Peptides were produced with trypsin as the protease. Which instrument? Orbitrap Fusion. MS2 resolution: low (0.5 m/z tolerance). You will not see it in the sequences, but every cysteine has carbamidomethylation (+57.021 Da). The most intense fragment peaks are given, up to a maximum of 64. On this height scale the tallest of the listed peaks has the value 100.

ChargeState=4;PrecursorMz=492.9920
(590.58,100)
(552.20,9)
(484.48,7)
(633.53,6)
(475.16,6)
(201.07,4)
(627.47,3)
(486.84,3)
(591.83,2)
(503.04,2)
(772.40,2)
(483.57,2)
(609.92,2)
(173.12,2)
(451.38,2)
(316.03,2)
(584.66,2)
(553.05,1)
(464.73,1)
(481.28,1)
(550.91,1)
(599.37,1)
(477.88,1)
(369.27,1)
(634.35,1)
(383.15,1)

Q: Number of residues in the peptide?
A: Number of residues: 16.

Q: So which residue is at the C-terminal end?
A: Residue: arginine (R).

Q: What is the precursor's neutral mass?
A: Multiplying (m/z − 1.00728) by 4 gives a neutral mass of 1967.939 Da.

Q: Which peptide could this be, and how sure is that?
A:
  AEDFDKYQAYELIHAR, very high

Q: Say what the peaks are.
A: b2 (201.07), y8 2+ (486.84), y12 3+ (503.04), y13 3+ (552.20), y14 3+ (590.58), y15 3+ (633.53)

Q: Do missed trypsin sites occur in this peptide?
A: 1; cleavage was missed after K6.